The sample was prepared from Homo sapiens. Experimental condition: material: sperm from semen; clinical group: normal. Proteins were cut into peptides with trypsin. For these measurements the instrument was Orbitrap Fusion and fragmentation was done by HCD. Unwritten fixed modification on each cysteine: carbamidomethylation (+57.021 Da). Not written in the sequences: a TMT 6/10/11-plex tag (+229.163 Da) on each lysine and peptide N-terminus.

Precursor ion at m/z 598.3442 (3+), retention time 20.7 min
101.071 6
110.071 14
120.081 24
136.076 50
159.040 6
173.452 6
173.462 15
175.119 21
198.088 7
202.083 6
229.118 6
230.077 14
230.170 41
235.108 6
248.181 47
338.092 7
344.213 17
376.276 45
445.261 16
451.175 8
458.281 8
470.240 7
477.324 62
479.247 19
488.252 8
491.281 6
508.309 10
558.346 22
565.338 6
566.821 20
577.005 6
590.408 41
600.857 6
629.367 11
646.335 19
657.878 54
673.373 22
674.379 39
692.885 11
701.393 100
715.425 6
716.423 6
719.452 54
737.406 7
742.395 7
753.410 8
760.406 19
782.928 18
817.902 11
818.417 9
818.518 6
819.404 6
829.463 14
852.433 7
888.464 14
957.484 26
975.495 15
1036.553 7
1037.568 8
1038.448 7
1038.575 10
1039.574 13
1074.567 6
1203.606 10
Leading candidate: SQLN(deam)SQSVEITK, 0.90
Monoisotopic mass: 1791.9984 Da
Precursor mass error: +6.9 ppm
Protein's organism: Homo sapiens
Precursor neutral mass: 1792.011 Da
Residues the ladder does not order: S1-Q2
Peak annotations:
101.071 → imm. Q
230.170 → cleaved tag
376.276 → y1
445.261 → b2
477.324 → y2
508.309 → y7-H2O(2+)
558.346 → b3
590.408 → y3
673.373 → b4
719.452 → y4
742.395 → b5-H2O
760.406 → b5
818.518 → y5
888.464 → b6
957.484 → b7-H2O
975.495 → b7
1074.567 → b8
1203.606 → b9